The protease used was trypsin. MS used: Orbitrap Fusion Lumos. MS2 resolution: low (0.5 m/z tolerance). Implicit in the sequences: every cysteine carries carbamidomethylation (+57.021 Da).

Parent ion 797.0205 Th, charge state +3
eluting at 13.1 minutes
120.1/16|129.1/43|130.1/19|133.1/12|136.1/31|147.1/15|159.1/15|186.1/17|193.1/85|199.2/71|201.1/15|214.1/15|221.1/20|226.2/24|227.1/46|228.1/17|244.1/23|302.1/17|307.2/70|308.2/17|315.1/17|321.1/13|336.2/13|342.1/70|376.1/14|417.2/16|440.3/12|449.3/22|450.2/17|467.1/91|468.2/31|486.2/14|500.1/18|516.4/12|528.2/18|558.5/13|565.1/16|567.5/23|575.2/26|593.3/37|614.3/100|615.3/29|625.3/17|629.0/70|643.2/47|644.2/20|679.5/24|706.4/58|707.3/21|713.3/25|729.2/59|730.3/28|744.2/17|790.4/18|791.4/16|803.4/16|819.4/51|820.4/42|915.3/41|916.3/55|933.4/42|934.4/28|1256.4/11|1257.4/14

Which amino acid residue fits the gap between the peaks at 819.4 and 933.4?
The peaks are 114.0 apart, matching asparagine (N) with residue mass 114.0.

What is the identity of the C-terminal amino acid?
K = lysine.

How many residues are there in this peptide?
A total of 19 residues.

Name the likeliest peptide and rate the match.
GYDKELLNVTPEDWDFCCK (very high)

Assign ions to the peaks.
immonium F at 120.1 | y1-H2O at 129.1 | immonium Y at 136.1 | y1 at 147.1 | immonium W at 159.1 | a2 at 193.1 | b2 at 221.1 | y2 at 307.2 | b3 at 336.2 | y3 at 467.1 | y3 iso1 at 468.2 | b10-H2O^2 at 558.5 | b10^2 at 567.5 | b5-H2O at 575.2 | b5 at 593.3 | y4 at 614.3 | y4 iso1 at 615.3 | y9^2 at 629.0 | y10^2 at 679.5 | b6 at 706.4 | b6 iso1 at 707.3 | y5 at 729.2 | y5 iso1 at 730.3 | b7 at 819.4 | y6 at 915.3 | b8 at 933.4 | b8 iso1 at 934.4 | y9 at 1256.4

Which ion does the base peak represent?
What appears at m/z 614.3 is y4, namely the last 4 residues (FCCK), charge 1+.